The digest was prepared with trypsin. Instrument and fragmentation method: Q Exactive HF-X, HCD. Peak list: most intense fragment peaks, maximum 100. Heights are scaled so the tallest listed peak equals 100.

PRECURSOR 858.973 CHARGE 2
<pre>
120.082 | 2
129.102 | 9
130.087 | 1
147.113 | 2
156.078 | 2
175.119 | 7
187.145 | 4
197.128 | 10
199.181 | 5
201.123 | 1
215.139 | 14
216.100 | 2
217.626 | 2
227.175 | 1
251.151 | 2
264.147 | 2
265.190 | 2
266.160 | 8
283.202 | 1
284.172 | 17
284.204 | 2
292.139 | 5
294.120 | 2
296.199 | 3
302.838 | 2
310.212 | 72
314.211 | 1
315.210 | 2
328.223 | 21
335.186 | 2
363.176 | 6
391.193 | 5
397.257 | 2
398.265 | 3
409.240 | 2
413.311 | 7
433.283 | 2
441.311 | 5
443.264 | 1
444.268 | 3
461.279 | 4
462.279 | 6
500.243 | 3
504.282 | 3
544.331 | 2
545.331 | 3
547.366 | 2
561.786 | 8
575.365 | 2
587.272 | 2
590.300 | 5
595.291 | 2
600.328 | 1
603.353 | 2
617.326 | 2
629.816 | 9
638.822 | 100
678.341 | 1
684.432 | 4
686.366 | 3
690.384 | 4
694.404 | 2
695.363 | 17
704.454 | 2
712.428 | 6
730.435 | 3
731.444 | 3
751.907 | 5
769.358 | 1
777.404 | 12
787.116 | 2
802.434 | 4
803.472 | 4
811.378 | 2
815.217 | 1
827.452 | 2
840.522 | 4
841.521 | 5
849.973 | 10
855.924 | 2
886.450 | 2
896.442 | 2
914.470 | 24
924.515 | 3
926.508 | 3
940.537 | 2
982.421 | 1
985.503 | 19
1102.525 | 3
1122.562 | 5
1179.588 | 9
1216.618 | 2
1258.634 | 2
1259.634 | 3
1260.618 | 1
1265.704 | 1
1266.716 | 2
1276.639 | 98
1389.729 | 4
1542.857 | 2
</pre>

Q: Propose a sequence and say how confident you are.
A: LTLLPGHAHSSVLSER
Match confidence: 0.99

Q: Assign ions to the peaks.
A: 638.822 [y12++] | 1276.639 [y12] | 310.212 [b3-H2O] | 914.470 [y8] | 328.223 [b3] | 985.503 [y9] | 695.363 [y13++] | 215.139 [b2] | 777.404 [y7] | 849.973 [precursor-H2O++] | 197.128 [b2-H2O] | 1179.588 [y11] | 629.816 [y12-H2O++] | 561.786 [y10++] | 175.119 [y1] | 413.311 [a4] | 363.176 [int. PGHA] | 292.139 [int. PGH] | 1122.562 [y10] | 391.193 [y3] | 751.907 [y14++] | 590.300 [y11++] | 199.181 [int. LL-CO] | 441.311 [b4] | 187.145 [a2] | 1389.729 [y13] | 690.384 [y6] | 803.472 [b8] | 802.434 [y15++] | 1259.634 [y12-NH3] | 504.282 [y4] | 686.366 [y13-H2O++] | 1258.634 [y12-H2O] | 940.537 [b9] | 587.272 [int. PGHAHS] | 1542.857 [b15] | 603.353 [y5] | 227.175 [int. LL] | 201.123 [int. LS]

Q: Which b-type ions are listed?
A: b2, b3, b4, b8, b9 and b15.

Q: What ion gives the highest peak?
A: For m/z 638.822, the assignment is y12++: the last 12 residues (PGHAHSSVLSER), charge 2+.

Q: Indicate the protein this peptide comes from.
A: Uracil phosphoribosyltransferase homolog (Uprt, B1AVZ0), residues 49 to 64.

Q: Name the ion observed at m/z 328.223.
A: The peak at m/z 328.223 is assigned to b3, which represents the first 3 residues (LTL), charge 1+.